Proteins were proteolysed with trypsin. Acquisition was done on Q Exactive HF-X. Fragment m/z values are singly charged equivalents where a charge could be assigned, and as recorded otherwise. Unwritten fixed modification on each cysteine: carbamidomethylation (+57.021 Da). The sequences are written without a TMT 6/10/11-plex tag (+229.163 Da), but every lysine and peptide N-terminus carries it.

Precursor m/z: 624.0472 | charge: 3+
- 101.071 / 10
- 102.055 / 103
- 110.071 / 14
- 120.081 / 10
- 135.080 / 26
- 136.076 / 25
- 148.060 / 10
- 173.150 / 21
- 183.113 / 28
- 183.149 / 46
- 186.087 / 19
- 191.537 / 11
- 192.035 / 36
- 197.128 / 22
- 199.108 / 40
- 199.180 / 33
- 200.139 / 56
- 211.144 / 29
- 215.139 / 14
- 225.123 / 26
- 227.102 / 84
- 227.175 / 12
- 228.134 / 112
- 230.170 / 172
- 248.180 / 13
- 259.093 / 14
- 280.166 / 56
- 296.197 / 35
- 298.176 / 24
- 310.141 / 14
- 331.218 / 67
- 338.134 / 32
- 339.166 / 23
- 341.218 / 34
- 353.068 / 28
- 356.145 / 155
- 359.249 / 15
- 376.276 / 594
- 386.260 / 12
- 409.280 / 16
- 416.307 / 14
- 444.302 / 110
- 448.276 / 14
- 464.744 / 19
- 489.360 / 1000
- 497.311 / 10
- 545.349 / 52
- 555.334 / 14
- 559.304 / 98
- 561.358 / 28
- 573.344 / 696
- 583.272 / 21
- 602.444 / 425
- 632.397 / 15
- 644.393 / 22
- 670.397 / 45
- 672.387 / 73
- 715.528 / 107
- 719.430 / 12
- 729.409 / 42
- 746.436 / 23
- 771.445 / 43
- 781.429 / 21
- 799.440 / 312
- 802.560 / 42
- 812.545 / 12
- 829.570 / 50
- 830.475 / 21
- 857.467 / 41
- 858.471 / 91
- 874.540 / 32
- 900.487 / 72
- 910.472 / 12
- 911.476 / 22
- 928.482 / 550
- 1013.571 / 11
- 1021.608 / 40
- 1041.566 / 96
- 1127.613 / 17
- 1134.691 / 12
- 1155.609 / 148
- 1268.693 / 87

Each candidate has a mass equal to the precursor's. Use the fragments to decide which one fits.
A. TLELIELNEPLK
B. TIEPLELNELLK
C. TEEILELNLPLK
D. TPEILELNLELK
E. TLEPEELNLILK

TLEPEELNLILK, listed as E.

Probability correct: 99%
Peak labels:
immonium E 102.055
internal EP-CO 199.108
internal LI-CO 199.180
internal LN-CO 200.139
internal EP 227.102
internal LI 227.175
internal LN 228.134
whole tag 230.170
internal EE 259.093
b1 331.218
internal EPE-H2O 338.134
internal LNL 341.218
internal EPE 356.145
y1-NH3 359.249
y1 376.276
a2 416.307
b2 444.302
y2 489.360
a3 545.349
b3-H2O 555.334
b3 573.344
internal PEELN 583.272
y3 602.444
b4 670.397
y4 715.528
a5 771.445
b5-H2O 781.429
b5 799.440
y5-NH3 812.545
y5 829.570
a6 900.487
b6-H2O 910.472
b6 928.482
a7 1013.571
b7 1041.566
a8 1127.613
b8 1155.609
b9 1268.693